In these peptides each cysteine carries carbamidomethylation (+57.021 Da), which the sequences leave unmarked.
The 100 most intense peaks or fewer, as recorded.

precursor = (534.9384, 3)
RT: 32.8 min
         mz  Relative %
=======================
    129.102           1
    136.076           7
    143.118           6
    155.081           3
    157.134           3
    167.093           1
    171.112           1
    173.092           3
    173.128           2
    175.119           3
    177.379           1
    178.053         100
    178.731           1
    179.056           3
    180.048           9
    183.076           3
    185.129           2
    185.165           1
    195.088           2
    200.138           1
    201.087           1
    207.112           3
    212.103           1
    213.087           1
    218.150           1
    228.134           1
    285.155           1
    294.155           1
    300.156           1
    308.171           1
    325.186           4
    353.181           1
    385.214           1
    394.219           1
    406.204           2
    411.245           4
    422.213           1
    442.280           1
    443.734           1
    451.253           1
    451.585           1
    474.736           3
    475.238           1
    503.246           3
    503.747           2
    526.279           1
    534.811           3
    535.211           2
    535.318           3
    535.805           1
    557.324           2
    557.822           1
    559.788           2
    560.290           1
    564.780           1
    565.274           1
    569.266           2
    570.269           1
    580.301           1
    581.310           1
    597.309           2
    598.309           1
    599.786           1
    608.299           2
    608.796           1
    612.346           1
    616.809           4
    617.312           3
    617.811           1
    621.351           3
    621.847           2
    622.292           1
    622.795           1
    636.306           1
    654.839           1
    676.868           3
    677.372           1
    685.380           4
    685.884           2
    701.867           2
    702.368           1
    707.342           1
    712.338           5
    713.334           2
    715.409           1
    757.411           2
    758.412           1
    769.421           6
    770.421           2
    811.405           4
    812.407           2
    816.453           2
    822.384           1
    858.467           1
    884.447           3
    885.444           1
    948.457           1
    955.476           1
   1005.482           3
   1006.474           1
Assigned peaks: 173.092 (a2); 175.119 (y1); 183.076 (b2-H2O); 201.087 (b2); 353.181 (b4-H2O); 394.219 (y3-NH3); 406.204 (y7 2+); 411.245 (y3); 474.736 (y8 2+); 475.238 (y8 2+ isotope); 503.246 (y9 2+); 503.747 (y9 2+ isotope); 559.788 (y10 2+); 560.290 (y10 2+ isotope); 597.309 (y5); 598.309 (y5 isotope); 608.299 (y11-NH3 2+); 608.796 (y11-NH3 2+ isotope); 616.809 (y11 2+); 617.312 (y11 2+ isotope); 617.811 (y11 2+ 2nd isotope); 701.867 (y13 2+); 702.368 (y13 2+ isotope); 712.338 (y6); 811.405 (y7); 812.407 (y7 isotope); 948.457 (y8); 1005.482 (y9)
Proposed peptides:
1) EAGINLGHVDADHVR | near certain, 99%
Chemical formula: C67H107N23O23
Calculated monoisotopic mass: 1601.7910 Da
Precursor mass error: +1.5 ppm
Bonds covered: 10 of 14
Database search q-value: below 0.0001

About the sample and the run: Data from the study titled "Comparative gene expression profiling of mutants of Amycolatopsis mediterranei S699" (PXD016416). Source organism: Amycolatopsis mediterranei S699. Conditions of this sample: material: cells. The enzyme used for digestion was trypsin. The mass spectrometer used for acquisition was Q Exactive.